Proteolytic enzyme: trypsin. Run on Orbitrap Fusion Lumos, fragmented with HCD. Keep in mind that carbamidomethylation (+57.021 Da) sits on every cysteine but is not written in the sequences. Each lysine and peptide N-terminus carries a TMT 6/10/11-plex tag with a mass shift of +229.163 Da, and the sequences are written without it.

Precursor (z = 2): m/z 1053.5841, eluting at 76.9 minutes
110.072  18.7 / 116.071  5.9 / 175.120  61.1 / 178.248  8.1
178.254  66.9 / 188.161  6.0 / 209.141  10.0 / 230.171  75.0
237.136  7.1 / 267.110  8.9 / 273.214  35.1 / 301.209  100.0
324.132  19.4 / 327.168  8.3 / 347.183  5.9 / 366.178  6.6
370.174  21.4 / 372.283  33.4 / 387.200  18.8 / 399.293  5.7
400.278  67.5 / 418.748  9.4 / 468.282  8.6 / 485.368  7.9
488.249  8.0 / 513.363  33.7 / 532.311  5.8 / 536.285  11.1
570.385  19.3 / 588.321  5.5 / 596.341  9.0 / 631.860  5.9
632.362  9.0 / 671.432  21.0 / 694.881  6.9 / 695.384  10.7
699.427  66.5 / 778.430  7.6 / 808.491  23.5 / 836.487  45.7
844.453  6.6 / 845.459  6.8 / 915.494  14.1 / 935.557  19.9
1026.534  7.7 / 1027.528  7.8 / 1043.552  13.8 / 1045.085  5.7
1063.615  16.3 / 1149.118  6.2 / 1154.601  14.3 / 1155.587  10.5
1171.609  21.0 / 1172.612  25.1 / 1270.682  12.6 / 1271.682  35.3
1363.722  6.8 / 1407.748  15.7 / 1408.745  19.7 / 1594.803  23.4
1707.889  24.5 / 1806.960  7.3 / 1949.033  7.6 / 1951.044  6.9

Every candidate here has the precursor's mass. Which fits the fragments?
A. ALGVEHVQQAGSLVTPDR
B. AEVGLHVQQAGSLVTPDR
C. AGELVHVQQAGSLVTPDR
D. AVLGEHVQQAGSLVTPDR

Option D, AVLGEHVQQAGSLVTPDR.

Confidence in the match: very strong
Ion assignments: 175.120: y1, 387.200: y3, 488.249: y4, 844.453: y8, 915.494: y9, 1043.552: y10, 1171.609: y11, 1270.682: y12, 1407.748: y13, 301.209: b1, 400.278: b2, 513.363: b3, 570.385: b4, 699.427: b5, 836.487: b6, 935.557: b7, 1063.615: b8, 596.341: b9^2, 631.860: b10^2, 370.174: y3-NH3, 1026.534: y10-NH3, 694.881: b12-H2O^2, 273.214: a1, 372.283: a2, 485.368: a3, 671.432: a5, 808.491: a6, 209.141: int(HV-CO), 237.136: int(HV), 267.110: int(EH), 324.132: int(GEH), 366.178: int(EHV), 110.072: H immonium, 230.171: whole tag, 632.362: b10^2 M+1, 695.384: b12-H2O^2 M+1, 845.459: y8 M+1, 1172.612: y11 M+1, 1408.745: y13 M+1